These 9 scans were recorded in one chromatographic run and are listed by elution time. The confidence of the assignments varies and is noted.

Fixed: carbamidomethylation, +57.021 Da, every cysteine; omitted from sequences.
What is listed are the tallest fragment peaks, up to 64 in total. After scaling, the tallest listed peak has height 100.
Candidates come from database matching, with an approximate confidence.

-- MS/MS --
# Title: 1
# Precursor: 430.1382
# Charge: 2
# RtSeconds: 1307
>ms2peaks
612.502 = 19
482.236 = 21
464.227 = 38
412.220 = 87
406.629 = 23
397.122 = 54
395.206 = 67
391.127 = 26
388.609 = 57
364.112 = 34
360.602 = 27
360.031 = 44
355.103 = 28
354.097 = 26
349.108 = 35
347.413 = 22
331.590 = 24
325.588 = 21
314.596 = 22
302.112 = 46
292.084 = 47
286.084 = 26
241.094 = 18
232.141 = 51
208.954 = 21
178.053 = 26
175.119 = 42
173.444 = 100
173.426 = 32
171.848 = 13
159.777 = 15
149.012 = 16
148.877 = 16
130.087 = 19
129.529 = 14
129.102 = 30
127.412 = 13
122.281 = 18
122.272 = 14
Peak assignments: none made
Top hit: unassigned

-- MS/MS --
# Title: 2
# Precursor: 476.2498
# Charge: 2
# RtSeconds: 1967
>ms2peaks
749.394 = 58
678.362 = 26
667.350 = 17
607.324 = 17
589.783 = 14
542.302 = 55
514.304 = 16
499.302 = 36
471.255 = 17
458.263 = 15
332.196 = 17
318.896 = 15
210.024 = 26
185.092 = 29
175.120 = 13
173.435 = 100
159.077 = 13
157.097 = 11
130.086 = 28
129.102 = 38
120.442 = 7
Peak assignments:
y1-H2O+	129.102
y1-NH3+	130.086
b2-H2O+	185.092
y3+	332.196
y5+	607.324
y6+	678.362
y7+	749.394
Top hit: TTAAFQQGK 0.95
Explained intensity: 38%
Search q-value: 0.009
Protein's organism: Mus musculus

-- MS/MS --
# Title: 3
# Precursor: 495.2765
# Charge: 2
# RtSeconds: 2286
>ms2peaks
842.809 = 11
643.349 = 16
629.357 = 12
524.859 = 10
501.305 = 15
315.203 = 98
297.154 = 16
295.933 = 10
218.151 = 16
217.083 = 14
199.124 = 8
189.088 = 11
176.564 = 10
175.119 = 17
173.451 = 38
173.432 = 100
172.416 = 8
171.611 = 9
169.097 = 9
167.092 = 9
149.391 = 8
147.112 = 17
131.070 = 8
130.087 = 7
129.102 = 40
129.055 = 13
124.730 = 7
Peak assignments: none made
Top hit: unassigned

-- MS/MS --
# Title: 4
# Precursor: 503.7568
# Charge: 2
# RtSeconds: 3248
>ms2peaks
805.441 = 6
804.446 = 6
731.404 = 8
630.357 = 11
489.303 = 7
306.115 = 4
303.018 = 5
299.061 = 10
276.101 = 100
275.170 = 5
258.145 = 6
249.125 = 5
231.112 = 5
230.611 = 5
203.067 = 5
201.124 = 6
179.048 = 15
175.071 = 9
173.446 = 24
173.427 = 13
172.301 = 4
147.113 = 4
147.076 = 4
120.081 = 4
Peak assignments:
y1+	147.113
a2+	175.071
b2+	203.067
y2-NH3+	258.145
y2+	275.170
y4+	489.303
y7+	804.446
Top hit: DSDSLTLQK 0.85 or another sequence or form 0.15
Explained intensity: 16%
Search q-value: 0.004
Protein's organism: Mus musculus

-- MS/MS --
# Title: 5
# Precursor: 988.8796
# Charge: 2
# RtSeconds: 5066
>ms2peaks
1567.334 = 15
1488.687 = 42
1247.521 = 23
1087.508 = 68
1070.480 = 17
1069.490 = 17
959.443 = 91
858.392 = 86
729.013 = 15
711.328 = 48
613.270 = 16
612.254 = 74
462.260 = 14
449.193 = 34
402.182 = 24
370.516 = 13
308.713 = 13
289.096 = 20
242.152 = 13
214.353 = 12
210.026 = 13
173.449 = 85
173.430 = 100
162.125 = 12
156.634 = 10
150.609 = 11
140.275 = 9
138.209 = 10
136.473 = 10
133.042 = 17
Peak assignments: none made
Top hit: no reliable match

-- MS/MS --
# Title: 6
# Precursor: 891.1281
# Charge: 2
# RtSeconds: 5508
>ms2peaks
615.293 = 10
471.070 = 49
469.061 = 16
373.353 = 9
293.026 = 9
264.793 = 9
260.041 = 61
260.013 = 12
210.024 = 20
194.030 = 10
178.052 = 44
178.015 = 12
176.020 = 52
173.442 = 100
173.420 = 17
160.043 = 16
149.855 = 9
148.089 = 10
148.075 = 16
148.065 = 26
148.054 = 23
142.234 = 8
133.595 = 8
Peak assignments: none made
Top hit: no reliable match

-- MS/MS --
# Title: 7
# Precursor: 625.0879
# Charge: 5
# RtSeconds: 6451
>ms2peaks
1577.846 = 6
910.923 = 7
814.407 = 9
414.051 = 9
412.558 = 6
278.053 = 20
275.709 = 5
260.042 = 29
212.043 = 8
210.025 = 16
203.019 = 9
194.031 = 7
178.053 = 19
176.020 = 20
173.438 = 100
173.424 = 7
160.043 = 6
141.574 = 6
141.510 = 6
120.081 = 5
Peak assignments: none made
Top hit: no confident match

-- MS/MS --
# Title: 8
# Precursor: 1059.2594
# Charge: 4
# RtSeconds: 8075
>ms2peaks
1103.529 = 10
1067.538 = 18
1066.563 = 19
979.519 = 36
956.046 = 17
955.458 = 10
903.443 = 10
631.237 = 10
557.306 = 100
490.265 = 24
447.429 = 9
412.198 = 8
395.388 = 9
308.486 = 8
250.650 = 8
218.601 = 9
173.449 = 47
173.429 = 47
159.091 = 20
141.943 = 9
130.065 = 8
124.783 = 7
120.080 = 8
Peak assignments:
immonium F	120.080
immonium W	159.091
internal QPW	412.198
y9++	490.265
y5+	557.306
b7+	903.443
y9+	979.519
y10+	1066.563
Top hit: YSLQPWQSTPFEQVSVTPDHDPAAAAASWSPPIDPPTSR 0.60 or another sequence or form 0.40

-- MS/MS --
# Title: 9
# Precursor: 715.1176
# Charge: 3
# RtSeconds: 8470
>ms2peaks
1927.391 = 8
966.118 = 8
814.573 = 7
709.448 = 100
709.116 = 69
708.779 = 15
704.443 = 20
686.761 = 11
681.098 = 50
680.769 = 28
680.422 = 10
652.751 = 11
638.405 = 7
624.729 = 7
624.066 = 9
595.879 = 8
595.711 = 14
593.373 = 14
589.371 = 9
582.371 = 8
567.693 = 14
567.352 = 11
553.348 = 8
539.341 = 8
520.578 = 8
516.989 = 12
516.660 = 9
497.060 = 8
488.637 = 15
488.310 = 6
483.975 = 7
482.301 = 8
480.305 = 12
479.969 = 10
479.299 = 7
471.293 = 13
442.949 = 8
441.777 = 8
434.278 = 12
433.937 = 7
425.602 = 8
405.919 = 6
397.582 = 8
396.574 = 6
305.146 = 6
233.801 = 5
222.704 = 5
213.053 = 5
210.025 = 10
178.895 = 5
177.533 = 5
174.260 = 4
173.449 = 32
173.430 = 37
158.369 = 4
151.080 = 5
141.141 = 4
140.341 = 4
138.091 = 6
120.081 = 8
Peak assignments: none made
Top hit: no reliable match

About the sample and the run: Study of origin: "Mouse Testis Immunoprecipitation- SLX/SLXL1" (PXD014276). The analysed material came from Mus musculus. Immunoprecipitation of SLX/SLXL1 from mouse testis lysate followed by mass spectrometry. Testes from wild type, Slx knockout, Slxl1 knockout and double knockout males were compared to identify interacting proteins. Testis lysate IP with SLX/SLXL1 antibody on protein A Dynabeads, on-bead trypsin digestion, C18 desalting, nano LC (C18 50 cm, 180 min gradient), Orbitrap Fusion, data-dependent CID. Experimental condition: material: testis lysate; treatment: SLX/SLXL1 antibody immunoprecipitation. Digestion of the proteins employed trypsin. The data were collected using HCD fragmentation.